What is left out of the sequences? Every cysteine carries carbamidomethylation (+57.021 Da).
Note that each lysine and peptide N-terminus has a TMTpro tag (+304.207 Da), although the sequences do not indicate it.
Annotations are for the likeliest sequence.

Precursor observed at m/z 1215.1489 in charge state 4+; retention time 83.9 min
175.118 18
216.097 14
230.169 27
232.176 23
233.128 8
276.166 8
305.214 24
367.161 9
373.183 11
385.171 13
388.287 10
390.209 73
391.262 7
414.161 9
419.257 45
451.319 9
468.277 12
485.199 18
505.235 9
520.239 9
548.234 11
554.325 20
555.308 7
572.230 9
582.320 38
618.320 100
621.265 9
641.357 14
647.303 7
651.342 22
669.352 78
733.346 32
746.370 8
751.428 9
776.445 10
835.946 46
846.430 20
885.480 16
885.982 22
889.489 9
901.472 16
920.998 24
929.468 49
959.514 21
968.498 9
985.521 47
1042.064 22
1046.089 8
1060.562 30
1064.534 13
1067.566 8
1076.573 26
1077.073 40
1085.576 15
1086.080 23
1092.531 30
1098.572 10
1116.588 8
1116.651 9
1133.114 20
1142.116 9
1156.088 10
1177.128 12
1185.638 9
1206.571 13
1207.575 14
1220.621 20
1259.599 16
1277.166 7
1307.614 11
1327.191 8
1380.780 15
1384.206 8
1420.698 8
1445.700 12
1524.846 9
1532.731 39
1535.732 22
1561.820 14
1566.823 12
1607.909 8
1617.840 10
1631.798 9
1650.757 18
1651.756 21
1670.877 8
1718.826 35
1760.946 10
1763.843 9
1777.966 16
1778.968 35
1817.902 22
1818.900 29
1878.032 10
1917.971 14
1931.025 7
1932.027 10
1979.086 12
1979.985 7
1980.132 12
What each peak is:
175.118,y1+
276.166,y2+
390.209,y3+
505.235,y4+
618.320,y5+
733.346,y6+
846.430,y7+
959.514,y8+
1060.562,y9+
1777.966,y13+
889.489,y13++
1046.089,y16++
419.257,b1+
582.320,b2+
669.352,b3+
929.468,b5+
1092.531,b6+
1206.571,b7+
1307.614,b8+
1420.698,b9+
1535.732,b10+
1650.757,b11+
1763.843,b12+
1098.572,b13++
1156.088,b14++
373.183,y3-NH3+
1760.946,y13-NH3+
651.342,b3-H2O+
391.262,a1+
554.325,a2+
641.357,a3+
901.472,a5+
1064.534,a6+
216.097,internal NT
776.445,internal DDLK
305.214,intact tag
1207.575,b7+ iso1
1651.756,b11+ iso1
1778.968,y13+ iso1
Leading candidate: NYSPYYNTIDDLKDQIVDLTVGNNKTLLDIDNTR selected as M+1 (prob. 0.85); alternatively NYSPYYNTIDDLKDQ(+0.98)IVDLTVGNNKTLLDIDNTR (prob. 0.05)
Deamidation and a 13C precursor both add about 1 Da.
Mods: only the fixed ones | Calculated mass: 4855.5701 Da | Intensity explained: 50% | Bonds covered: 24 of 33 | Organism: Homo sapiens | Measured neutral mass: 4856.566 Da (M+1 peak)

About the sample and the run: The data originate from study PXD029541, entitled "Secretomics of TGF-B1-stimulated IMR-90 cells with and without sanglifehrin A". organism=Homo sapiens. The sample: strain: IMR-90; material: lung fibroblast culture supernatant (secretome); method: TMT multiplexed, Orbitrap Fusion Lumos; extract: tryptic peptides. Protease for the digest: trypsin.